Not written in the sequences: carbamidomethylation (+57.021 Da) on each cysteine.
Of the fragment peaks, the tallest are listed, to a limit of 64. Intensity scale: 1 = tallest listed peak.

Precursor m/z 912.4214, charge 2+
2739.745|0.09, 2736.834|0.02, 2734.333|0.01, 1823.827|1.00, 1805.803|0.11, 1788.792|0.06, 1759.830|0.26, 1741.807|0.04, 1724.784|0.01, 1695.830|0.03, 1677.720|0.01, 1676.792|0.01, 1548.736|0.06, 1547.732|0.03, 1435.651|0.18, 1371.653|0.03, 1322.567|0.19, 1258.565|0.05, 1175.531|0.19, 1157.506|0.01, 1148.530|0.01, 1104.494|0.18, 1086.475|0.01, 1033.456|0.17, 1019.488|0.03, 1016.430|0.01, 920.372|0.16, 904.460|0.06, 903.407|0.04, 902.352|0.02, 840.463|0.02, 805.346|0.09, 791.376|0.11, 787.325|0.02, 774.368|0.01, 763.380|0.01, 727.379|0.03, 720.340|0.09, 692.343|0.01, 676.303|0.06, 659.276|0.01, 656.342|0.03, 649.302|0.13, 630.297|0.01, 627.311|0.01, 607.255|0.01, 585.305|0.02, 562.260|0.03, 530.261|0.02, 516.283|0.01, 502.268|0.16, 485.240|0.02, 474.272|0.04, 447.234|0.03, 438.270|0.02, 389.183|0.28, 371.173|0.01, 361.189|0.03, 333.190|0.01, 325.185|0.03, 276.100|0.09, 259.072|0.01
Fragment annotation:
333.190	y2 +WK
447.234	y3 +N
562.260	y4 +D
676.303	y5 +N
805.346	y6 +E
920.372	y7 +D
1033.456	y8 +L
1104.494	y9 +A
1175.531	y10 +A
1322.567	y11 +M[+15.9949]
1435.651	y12 +I
1548.736	y13 +I
1676.792	y14 +Q
276.100	b2 +M[+15.9949]Q
389.183	b3 +I
502.268	b4 +I
649.302	b5 +M[+15.9949]
720.340	b6 +A
791.376	b7 +A
904.460	b8 +L
1019.488	b9 +D
1148.530	b10 +E
1677.720	b14
659.276	y5-NH3
1016.430	y8-NH3
1086.475	y9-H2O
1258.565	y11-CH4SO
1371.653	y12-CH4SO
259.072	b2-NH3
325.185	b3-CH4SO
371.173	b3-H2O
438.270	b4-CH4SO
485.240	b4-NH3
585.305	b5-CH4SO
656.342	b6-CH4SO
727.379	b7-CH4SO
840.463	b8-CH4SO
361.189	a3
474.272	a4
692.343	a6
763.380	a7
903.407	parent-H2O++
1823.827	parent
Plausible peptides:
#1 M[+15.9949]QIIM[+15.9949]AALDENDNWK	99%
Chemical formula: C77H122N20O27S2; Share of listed intensity explained: 83%; Bond coverage: 14 of 14; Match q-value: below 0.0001; Observed mass: 1822.828 Da

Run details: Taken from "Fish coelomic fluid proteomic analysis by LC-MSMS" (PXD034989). The digest was prepared with trypsin. The instrument used was timsTOF Pro.